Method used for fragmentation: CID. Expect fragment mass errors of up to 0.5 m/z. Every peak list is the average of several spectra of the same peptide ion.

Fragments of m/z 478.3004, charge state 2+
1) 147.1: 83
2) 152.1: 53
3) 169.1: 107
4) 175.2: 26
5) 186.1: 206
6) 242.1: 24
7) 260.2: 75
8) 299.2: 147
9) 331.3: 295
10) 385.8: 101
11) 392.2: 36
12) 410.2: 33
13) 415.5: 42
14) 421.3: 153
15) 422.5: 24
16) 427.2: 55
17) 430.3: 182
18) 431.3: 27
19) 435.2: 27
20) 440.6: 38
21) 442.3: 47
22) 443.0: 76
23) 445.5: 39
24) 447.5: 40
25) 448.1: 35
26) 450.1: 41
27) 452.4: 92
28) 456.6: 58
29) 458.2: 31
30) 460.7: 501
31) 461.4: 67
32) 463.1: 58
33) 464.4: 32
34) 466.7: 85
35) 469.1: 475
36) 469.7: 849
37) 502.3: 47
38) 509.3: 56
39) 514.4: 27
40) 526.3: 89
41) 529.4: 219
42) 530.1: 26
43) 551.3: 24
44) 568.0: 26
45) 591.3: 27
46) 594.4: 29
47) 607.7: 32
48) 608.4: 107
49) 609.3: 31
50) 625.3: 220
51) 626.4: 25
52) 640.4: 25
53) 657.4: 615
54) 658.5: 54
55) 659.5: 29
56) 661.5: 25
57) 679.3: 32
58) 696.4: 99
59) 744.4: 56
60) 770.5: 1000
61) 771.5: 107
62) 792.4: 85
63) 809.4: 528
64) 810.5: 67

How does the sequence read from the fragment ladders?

The precursor is at m/z 478.3004, its charge is 2+, and its neutral mass is 954.586 Da.

With water plus a proton (19.018) as the starting point, the y ladder from the C-terminus reads:
y1 147.1: +128.1 = K/Q
y2 260.2: +113.1 = L/I
y3 331.3: +71.1 = A
y4 430.3: +99.0 = V
y5 529.4: +99.1 = V
y6 657.4: +128.0 = K/Q
y7 770.5: +113.1 = L/I
MH+ - last y ion: 185.1 = tentatively A + N, or G + K/Q, order unknown

b ladder from the N-terminus, baseline proton = 1.007:
b2 186.1: +185.1 = tentatively A + N, or G + K/Q, order unknown
b3 299.2: +113.1 = L/I
b4 427.2: +128.0 = K/Q
b5 526.3: +99.1 = V
b6 625.3: +99.0 = V
b7 696.4: +71.1 = A
b8 809.4: +113.0 = L/I
The whole peptide (MH+ - H2O) lies 128.2 above the last b ion, matching K/Q

Result: [185.1 Da]L(K/Q)VVAL(K/Q), incomplete where a mass is shown. L = Leu or Ile.

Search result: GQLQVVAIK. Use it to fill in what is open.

185.1 = GQ (calculated 185.080)
The peptide's calculated mass is 954.586 Da.

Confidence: 0.99
Peaks accounted for: 147.1 y1 | 260.2 y2 | 331.3 y3 | 430.3 y4 | 529.4 y5 | 657.4 y6 | 770.5 y7 | 385.8 y7 2+ | 186.1 b2 | 299.2 b3 | 427.2 b4 | 526.3 b5 | 625.3 b6 | 696.4 b7 | 809.4 b8 | 640.4 y6-NH3 | 169.1 b2-NH3 | 410.2 b4-NH3 | 509.3 b5-NH3 | 608.4 b6-NH3 | 679.3 b7-NH3 | 792.4 b8-NH3 | 469.7 precursor-H2O 2+ | 431.3 y4 M+1 | 609.3 b6-NH3 M+1 | 626.4 b6 M+1 | 658.5 y6 M+1 | 771.5 y7 M+1 | 810.5 b8 M+1